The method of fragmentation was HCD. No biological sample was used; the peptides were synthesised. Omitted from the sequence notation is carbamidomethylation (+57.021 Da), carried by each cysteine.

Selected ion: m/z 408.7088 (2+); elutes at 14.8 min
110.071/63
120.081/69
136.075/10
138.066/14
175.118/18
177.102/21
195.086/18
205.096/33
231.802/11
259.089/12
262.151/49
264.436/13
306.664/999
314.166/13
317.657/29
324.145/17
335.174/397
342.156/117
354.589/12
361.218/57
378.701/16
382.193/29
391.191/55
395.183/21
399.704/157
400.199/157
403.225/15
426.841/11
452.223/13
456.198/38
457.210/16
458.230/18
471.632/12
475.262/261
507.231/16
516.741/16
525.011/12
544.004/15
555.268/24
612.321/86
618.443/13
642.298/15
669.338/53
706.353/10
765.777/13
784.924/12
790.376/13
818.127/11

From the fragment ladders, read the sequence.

The precursor at m/z 408.7088 with charge 2+ has a neutral mass of 815.403 Da.

y ions, from the C-terminus, starting at water plus a proton (19.018):
y1 175.118: +156.100 = R
y2 262.151: +87.033 = S
y3 361.218: +99.067 = V
y4 475.262: +114.044 = N
y5 612.321: +137.059 = H
y6 669.338: +57.017 = G
From the last y ion to the whole peptide (MH+): 147.07 = F

b series read N-terminus first; origin at a proton (1.007):
b2 205.096: +204.089 = tentatively F + G, order unknown
b3 342.156: +137.060 = H
b4 456.198: +114.042 = N
b5 555.268: +99.070 = V
b6 642.298: +87.030 = S
Final b -> MH+ less water: 156.10 = R

Assigned peptide FGHNVSR, theoretical mass 815.404 Da.

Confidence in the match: very strong
Annotated peaks: 110.07 = imm H, 120.08 = imm F, 175.12 = y1, 177.10 = a2, 195.09 = internal-GH, 205.10 = b2, 262.15 = y2, 306.66 = y5++, 324.15 = b3-H2O, 335.17 = y6++, 342.16 = b3, 361.22 = y3, 399.70 = parent-H2O++, 400.20 = parent-NH3++, 456.20 = b4, 458.23 = y4-NH3, 475.26 = y4, 555.27 = b5, 612.32 = y5, 642.30 = b6, 669.34 = y6